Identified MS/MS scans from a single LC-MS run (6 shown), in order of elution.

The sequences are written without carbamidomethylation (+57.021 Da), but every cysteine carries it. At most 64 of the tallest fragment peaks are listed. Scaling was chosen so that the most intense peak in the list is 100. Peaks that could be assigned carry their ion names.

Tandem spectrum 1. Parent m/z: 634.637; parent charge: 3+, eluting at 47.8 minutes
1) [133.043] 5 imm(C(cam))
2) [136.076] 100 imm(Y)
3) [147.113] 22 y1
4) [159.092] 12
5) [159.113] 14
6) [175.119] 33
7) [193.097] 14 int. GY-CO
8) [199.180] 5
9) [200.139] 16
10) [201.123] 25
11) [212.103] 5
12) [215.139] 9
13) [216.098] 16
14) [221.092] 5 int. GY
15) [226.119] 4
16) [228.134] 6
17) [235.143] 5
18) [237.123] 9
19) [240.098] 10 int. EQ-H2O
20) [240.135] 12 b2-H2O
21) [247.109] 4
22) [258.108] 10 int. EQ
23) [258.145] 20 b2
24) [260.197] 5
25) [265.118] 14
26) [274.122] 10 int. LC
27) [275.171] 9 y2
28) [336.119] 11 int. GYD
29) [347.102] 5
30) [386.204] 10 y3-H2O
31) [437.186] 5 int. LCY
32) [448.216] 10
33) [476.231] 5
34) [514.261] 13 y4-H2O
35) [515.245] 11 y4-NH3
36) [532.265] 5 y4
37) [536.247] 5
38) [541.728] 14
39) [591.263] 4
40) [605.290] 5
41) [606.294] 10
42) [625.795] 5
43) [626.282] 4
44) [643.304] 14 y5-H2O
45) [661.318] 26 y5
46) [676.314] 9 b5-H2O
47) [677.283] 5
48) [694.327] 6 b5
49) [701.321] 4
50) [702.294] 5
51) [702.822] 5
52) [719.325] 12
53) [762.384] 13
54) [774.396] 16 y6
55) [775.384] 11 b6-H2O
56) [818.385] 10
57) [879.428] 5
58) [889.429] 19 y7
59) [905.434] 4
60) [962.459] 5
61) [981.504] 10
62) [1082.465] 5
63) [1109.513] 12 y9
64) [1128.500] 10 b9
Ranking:
- EKLCYVGYDIEQEQK (0.99)
Bond coverage: 9 of 14
Residues whose order the peaks leave open: E1-K2, L3-Y5, G7-Y8, Q12-E13

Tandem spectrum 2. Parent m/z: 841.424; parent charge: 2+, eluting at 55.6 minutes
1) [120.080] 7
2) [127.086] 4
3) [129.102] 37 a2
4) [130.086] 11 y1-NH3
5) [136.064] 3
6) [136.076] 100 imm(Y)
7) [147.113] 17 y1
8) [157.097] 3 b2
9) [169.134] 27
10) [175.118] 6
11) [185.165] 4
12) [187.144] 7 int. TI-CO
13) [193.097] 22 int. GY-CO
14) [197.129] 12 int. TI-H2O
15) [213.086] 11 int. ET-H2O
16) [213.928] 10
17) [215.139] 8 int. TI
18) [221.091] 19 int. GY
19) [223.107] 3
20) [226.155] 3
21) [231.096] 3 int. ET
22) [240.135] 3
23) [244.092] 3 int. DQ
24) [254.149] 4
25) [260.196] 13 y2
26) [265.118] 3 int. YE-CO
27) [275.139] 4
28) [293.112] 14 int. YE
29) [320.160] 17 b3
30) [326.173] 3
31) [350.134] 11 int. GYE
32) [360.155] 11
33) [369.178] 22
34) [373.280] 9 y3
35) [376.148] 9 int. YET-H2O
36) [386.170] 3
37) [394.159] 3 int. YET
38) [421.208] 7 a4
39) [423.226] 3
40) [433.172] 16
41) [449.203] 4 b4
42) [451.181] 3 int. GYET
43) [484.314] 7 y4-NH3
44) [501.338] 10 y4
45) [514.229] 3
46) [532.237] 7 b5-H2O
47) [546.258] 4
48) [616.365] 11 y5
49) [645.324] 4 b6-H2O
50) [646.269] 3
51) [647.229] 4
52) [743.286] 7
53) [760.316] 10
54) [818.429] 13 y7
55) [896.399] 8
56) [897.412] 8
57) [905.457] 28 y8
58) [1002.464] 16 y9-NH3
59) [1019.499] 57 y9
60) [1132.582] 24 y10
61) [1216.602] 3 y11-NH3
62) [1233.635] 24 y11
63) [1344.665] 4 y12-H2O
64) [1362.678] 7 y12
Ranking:
- VGYETINSSDDQILK (0.90)
Bond coverage: 12 of 14
Residues whose order the peaks leave open: V1-G2, S9-D10

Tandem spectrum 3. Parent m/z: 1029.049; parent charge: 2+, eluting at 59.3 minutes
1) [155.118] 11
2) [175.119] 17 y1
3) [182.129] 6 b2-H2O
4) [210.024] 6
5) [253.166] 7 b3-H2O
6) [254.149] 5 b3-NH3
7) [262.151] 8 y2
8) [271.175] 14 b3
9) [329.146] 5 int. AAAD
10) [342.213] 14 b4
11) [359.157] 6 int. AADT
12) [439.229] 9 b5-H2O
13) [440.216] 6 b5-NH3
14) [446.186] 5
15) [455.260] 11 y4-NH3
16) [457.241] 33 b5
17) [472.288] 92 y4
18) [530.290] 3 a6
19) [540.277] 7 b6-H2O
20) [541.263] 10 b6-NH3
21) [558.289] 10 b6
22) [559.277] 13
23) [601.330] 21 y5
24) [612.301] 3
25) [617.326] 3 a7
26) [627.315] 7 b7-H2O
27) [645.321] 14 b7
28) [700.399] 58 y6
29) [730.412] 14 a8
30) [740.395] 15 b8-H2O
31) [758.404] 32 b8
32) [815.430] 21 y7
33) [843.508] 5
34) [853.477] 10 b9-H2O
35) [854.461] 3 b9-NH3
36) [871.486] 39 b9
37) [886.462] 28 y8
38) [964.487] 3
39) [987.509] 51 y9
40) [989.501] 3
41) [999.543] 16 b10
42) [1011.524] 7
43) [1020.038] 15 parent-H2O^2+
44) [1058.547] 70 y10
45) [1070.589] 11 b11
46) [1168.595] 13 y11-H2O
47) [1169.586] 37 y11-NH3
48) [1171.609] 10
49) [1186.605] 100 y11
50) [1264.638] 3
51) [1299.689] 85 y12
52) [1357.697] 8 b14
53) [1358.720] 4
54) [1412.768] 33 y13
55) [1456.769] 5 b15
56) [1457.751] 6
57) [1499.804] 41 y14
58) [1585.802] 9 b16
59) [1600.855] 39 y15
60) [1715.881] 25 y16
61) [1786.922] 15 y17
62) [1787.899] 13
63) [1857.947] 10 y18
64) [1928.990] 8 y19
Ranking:
- KAAADTSLIQATADVEPLSR (0.99)
Bond coverage: 18 of 19
Residues whose order the peaks leave open: P17-L18

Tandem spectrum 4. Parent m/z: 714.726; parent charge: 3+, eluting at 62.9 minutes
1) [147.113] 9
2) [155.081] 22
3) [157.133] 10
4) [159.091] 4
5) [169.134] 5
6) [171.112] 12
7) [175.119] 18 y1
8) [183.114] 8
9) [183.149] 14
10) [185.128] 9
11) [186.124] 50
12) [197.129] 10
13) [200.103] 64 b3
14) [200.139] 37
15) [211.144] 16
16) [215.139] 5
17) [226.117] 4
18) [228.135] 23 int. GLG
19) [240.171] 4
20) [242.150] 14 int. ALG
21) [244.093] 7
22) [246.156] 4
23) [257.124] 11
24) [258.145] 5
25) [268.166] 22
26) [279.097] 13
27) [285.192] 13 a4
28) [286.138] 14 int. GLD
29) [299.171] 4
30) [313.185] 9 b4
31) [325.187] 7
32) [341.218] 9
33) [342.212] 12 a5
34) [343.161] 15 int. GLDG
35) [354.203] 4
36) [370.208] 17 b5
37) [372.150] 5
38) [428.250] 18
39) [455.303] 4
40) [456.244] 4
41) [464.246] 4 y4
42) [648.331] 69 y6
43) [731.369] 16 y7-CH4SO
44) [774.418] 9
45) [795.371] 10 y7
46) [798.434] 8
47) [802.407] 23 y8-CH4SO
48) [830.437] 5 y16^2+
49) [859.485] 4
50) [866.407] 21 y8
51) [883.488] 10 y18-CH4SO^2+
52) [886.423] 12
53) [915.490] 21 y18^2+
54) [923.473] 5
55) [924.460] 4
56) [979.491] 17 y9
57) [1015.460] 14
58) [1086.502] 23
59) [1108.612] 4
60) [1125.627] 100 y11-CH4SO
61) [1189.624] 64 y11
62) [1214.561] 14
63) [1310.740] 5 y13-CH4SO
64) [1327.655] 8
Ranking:
- GAALGLDGLGKPIIAM(ox)PSTTSR (0.99)
Bond coverage: 11 of 21
Residues whose order the peaks leave open: G1-A3, D7-K11, P12-I13, P17-S18, T19-S21

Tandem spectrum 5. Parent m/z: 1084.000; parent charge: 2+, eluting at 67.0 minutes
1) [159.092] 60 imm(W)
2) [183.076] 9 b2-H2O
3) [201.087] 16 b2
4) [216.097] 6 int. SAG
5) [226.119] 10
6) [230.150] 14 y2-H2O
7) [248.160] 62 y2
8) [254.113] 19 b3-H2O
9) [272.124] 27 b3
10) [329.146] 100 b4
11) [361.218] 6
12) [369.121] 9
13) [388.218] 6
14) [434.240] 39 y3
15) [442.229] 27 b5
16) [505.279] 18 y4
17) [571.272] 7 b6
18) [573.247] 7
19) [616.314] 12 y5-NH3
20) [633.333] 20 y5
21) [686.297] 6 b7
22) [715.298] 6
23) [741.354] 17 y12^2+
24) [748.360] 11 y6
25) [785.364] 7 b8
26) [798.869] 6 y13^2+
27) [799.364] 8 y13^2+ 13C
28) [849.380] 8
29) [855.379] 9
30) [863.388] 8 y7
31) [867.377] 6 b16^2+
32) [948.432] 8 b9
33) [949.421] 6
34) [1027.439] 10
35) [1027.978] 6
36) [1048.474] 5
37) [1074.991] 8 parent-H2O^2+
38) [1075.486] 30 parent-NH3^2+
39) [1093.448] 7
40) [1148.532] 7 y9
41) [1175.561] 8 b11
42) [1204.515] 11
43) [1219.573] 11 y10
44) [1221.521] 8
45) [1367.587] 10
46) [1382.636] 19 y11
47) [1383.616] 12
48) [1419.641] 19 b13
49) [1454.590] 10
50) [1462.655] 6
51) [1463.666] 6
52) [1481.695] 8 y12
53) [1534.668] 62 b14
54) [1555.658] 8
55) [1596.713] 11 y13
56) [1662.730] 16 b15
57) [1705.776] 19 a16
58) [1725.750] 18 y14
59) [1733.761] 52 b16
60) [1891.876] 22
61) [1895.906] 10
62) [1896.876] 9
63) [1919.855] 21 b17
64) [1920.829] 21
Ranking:
- (ac)-ASAGIEDVYAREDDQAWTK (0.99)
Bond coverage: 16 of 18
Residues whose order the peaks leave open: A1-S2, T18-K19

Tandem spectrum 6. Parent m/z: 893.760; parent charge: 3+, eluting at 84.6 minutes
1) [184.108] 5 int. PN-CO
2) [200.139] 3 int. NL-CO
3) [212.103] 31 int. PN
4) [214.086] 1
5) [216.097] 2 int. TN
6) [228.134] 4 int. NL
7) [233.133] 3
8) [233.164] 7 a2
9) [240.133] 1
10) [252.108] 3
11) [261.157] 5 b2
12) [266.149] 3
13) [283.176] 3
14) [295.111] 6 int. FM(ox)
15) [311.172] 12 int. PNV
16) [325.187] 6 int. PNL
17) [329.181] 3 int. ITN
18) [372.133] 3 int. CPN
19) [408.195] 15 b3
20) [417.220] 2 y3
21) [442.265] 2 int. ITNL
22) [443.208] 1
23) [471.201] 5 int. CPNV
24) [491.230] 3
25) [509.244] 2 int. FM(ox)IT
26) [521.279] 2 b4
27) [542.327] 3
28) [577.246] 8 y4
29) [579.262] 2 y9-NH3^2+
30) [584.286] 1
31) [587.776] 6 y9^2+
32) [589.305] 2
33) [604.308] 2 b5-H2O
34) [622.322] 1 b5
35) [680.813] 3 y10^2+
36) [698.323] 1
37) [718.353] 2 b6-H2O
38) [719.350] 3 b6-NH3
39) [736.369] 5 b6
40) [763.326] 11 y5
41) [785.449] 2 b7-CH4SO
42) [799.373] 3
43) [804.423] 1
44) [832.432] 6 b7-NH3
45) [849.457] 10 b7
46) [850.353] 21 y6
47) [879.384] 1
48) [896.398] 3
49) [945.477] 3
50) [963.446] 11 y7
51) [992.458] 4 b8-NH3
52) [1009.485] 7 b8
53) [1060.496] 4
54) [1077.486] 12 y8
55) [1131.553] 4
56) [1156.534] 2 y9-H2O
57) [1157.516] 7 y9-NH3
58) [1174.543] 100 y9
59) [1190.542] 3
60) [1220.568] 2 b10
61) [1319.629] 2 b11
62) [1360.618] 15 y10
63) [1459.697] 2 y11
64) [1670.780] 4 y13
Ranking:
- IFM(ox)ITNLCPNVWPNLSWCNQR (0.99)
Bond coverage: 16 of 20
Residues whose order the peaks leave open: I1-F2, P9-N10, N19-R21

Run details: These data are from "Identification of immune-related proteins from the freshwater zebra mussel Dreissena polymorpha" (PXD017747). organism=Dreissena polymorpha. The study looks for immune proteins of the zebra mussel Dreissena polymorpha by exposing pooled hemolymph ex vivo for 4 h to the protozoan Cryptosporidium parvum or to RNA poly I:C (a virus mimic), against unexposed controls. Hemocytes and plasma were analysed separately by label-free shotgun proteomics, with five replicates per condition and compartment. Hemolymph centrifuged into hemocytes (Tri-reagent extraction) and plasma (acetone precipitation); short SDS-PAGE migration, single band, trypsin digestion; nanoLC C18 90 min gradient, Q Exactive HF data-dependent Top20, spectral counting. The peptides result from digestion with trypsin. The mass spectrometer used for acquisition was Q Exactive HF.